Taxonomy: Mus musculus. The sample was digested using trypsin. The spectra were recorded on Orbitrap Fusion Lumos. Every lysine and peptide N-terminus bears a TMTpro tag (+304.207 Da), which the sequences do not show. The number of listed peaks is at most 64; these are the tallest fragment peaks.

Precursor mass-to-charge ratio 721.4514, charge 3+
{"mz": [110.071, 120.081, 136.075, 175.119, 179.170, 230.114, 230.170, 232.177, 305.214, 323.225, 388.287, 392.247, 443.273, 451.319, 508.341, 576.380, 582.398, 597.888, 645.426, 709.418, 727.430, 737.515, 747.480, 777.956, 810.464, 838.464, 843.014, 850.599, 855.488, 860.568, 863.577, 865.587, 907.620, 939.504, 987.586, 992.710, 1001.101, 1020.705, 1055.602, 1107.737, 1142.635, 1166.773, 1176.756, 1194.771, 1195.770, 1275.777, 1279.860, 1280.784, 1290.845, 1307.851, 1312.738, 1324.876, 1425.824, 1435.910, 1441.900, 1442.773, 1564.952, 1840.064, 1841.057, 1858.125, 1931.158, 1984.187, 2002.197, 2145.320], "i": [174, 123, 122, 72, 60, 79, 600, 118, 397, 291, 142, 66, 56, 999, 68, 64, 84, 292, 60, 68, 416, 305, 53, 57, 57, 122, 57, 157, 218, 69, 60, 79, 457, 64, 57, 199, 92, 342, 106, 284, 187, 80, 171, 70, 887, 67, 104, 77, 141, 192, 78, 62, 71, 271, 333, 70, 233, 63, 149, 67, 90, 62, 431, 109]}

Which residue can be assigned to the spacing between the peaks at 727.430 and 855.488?
The spacing of 128.058 matches glutamine (Q), whose residue mass is 128.059.

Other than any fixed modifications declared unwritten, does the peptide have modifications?
No.

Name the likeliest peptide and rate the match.
KLGISSLQEFK
Match confidence: 99%
Other contenders: nothing close

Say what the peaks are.
451.32 -> y1 +K | 727.43 -> y3 +EF | 855.49 -> y4 +Q | 1055.60 -> y6 +SL | 1142.64 -> y7 +S | 1312.74 -> y9 +GI | 1425.82 -> y10 +L | 737.52 -> b1 +K | 850.60 -> b2 +L | 907.62 -> b3 +G | 1020.71 -> b4 +I | 1107.74 -> b5 +S | 1194.77 -> b6 +S | 597.89 -> b6^2 | 1307.85 -> b7 +L | 1435.91 -> b8 +Q | 1564.95 -> b9 +E | 709.42 -> y3-H2O | 838.46 -> y4-NH3 | 1176.76 -> b6-H2O | 645.43 -> b7-H2O^2 | 992.71 -> a4 | 1166.77 -> a6 | 1279.86 -> a7 | 120.08 -> immonium F | 305.21 -> whole tag

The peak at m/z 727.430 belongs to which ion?
You are looking at y3 at m/z 727.430, which corresponds to the last 3 residues (EFK), charge 1+.

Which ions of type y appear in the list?
y1, y3, y4, y6, y7, y9 and y10.